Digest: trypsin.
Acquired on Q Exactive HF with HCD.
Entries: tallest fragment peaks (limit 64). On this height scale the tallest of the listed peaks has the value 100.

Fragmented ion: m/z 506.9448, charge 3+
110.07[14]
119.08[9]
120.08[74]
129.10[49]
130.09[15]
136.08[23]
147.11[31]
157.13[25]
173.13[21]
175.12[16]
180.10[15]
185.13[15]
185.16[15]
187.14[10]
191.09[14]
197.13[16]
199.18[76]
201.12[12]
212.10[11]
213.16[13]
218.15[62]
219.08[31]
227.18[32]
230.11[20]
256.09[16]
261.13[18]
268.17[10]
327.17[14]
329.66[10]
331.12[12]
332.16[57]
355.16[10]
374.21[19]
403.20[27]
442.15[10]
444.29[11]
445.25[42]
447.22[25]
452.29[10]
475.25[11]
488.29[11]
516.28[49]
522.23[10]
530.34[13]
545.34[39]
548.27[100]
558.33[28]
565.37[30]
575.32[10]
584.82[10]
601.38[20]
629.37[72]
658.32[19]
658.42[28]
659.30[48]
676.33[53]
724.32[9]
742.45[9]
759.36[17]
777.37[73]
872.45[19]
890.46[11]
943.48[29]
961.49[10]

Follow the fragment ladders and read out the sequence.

The precursor ion (m/z 506.9448, charge 3+) has a neutral mass of 1517.813 Da.

Series: y; read from: C-terminus; start: water plus a proton (19.018):
y1 147.11: +128.09 = K
y2 218.15: +71.04 = A
y4 447.22: +229.07 = possibly D + N (order not shown)
y5 548.27: +101.05 = T
y6 676.33: +128.06 = Q
y7 777.37: +101.04 = T
y8 890.46: +113.09 = L/I
y9 961.49: +71.03 = A
Taking the last y ion from MH+ leaves 557.33 = an unread stretch

b series read N-terminus first; origin at a proton (1.007):
b2 227.18: +226.17 = perhaps L/I + L/I
b3 374.21: +147.03 = M(+15.99)
b4 445.25: +71.04 = A
b5 558.33: +113.08 = L/I
b6 629.37: +71.04 = A
b7 742.45: +113.08 = L/I

From these steps alone: {226.17}M(+15.99)ALALTQT{229.07}AK. I and L are not distinguished.

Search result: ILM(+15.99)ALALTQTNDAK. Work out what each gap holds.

226.17 = IL (calculated 226.168)
229.07 = ND (calculated 229.070)
Calculated mass 1517.812 Da; observed 1517.813 Da.

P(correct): 99%
Fragment ions: y1-H2O at 129.10, y1-NH3 at 130.09, y1 at 147.11, AL-CO internal at 157.13, AL internal at 185.13, M(+15.99)A-CO internal at 191.09, a2 at 199.18, y2-NH3 at 201.12, TQ-H2O internal at 212.10, y2 at 218.15, M(+15.99)A internal at 219.08, b2 at 227.18, TQ internal at 230.11, LM(+15.99) internal at 261.13, y6-H2O^2 at 329.66, TND internal at 331.12, LM(+15.99)A internal at 332.16, b3 at 374.21, M(+15.99)ALA internal at 403.20, b4 at 445.25, y4 at 447.22, a5 at 530.34, y5 at 548.27, b5 at 558.33, b6-CH4SO at 565.37, a6 at 601.38, b6 at 629.37, y6-H2O at 658.32, y6-NH3 at 659.30, y6 at 676.33, b7 at 742.45, y7-H2O at 759.36, y7 at 777.37, y8-H2O at 872.45, y8 at 890.46, y9-H2O at 943.48, y9 at 961.49